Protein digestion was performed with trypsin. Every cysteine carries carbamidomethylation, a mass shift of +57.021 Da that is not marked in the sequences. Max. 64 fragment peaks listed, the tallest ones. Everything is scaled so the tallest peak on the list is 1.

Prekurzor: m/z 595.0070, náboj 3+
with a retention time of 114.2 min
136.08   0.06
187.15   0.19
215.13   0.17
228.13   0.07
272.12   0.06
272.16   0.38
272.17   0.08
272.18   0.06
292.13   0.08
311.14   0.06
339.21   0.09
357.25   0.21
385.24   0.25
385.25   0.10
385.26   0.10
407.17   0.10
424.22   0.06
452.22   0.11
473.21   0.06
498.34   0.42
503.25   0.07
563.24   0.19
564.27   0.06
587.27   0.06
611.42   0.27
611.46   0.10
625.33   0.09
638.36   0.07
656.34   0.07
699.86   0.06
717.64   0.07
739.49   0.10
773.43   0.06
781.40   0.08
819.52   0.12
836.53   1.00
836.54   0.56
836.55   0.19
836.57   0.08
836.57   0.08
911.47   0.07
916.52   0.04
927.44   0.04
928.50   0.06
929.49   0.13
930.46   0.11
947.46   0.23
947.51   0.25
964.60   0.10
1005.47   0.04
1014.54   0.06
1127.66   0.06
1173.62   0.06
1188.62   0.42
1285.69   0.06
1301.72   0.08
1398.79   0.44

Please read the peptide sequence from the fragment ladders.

The precursor at m/z 595.0070 with charge 3+ has a neutral mass of 1781.999 Da.

Series: y; read from: C-terminus; start: water plus a proton (19.018):
y2 272.17: +253.15 = tentatively P + R, order unknown
y3 385.25: +113.08 = L/I
y4 498.34: +113.09 = L/I
y5 611.42: +113.08 = L/I
y6 739.49: +128.07 = Q
y7 836.54: +97.05 = P
y8 964.60: +128.06 = Q
y9 1127.66: +163.06 = Y
y11 1301.72: +174.06 = a gap consistent with S + S
y12 1398.79: +97.07 = P
From the final y ion to the full peptide (MH+): 384.22 = an unread stretch

Here is the b series, read from the N-terminus and starting from a proton (1.007):
b? 272.16: +271.15 = an unread stretch
b? 385.24: +113.08 = L/I
b? 1285.69: +900.45 = an unread stretch

These steps get as far as [271.15 Da]LP[174.06 Da]YQPQLLL[253.15 Da], leaving the gaps open. L = Leu or Ile.

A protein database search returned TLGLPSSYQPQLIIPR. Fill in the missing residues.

Gap 271.15 -> TLG (271.153)
Gap 174.06 -> SS (174.064)
Gap 253.15 -> PR (253.154)
Its calculated mass is 1782.004 Da, and the precursor gives 1781.999.

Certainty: 0.99
Fragment matches: 272.16 -> b3, 272.17 -> y2, 339.21 -> int(PQL), 357.25 -> a4, 385.24 -> b4, 385.25 -> y3, 498.34 -> y4, 611.42 -> y5, 638.36 -> b7-H2O, 739.49 -> y6, 819.52 -> y7-NH3, 836.54 -> y7, 930.46 -> b9-NH3, 964.60 -> y8, 1127.66 -> y9, 1285.69 -> b12, 1301.72 -> y11, 1398.79 -> y12